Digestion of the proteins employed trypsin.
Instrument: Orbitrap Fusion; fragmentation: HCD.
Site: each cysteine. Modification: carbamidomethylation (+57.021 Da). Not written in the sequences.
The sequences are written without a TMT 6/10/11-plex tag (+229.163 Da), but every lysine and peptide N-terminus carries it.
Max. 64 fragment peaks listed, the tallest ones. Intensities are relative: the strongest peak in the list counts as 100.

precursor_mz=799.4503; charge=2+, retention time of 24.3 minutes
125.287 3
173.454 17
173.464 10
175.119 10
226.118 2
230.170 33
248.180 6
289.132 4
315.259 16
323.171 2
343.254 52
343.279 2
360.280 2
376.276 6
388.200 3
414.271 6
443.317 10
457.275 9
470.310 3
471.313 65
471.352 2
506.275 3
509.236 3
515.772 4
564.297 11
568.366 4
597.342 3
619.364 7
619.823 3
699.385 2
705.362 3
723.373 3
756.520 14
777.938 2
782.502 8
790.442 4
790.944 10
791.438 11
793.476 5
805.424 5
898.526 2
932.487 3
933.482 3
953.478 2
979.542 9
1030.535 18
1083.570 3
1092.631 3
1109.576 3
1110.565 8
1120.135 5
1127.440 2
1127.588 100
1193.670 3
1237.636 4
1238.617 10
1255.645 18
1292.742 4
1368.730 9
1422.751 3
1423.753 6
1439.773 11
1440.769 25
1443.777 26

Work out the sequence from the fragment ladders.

Precursor: m/z 799.4503; charge: 2+; neutral mass: 1596.886 Da.

y ladder, starting at 19.018 for water plus a proton, read from the C-terminus:
y1 175.119: +156.101 = R
y 506.275: +331.156 = a gap of unknown composition
y 619.364: +113.089 = L/I
y 805.424: +186.060 = possibly W, or A + D, or E + G
y 933.482: +128.058 = Q
y 1030.535: +97.053 = P
y 1127.588: +97.053 = P
y 1255.645: +128.057 = Q
The whole peptide (MH+) lies 342.25 above the last y ion, matching L/I with the terminal +229.16

Take a proton (1.007) as the start and read the b series from the N-terminus:
b1 343.254: +342.247 = L/I with the terminal +229.16
b2 471.313: +128.059 = Q
b3 568.366: +97.053 = P
b5 793.476: +225.110 = possibly P + Q
b 979.542: +186.066 = possibly W, or A + D, or E + G
b 1092.631: +113.089 = L/I
b 1193.670: +101.039 = T
b 1292.742: +99.072 = V
The last b ion falls 287.14 short of MH+ minus water, which corresponds to possibly M + R, or T + W

Across the two ladders, b 1292.742 to the complement of y 175.119: 131.04 = M

Sequence with mass gaps: LQPPQ[186.066]LTVMR. I and L are not distinguished.

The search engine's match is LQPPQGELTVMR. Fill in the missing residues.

186.066 = GE (calculated 186.064)
Whole peptide: calculated 1596.886 Da, measured 1596.886.

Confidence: confident, 99%
Assigned peaks: 1127.59 y10; 471.31 b2; 343.25 b1; 230.17 tag ion; 1255.65 y11; 1030.54 y9; 315.26 a1; 564.30 y10++; 443.32 a2; 790.94 precursor-NH3++; 1238.62 y11-NH3; 175.12 y1; 979.54 b7; 1110.57 y10-NH3; 619.36 y5; 793.48 b5; 805.42 y7; 790.44 precursor-H2O++; 289.13 y2-NH3; 568.37 b3; 515.77 y9++; 1292.74 b10; 1237.64 y11-H2O; 1109.58 y10-H2O; 1193.67 b9; 509.24 PPQGE internal; 933.48 y8; 388.20 y3-NH3; 506.28 y4; 1092.63 b8; 226.12 QP internal; 323.17 QPP internal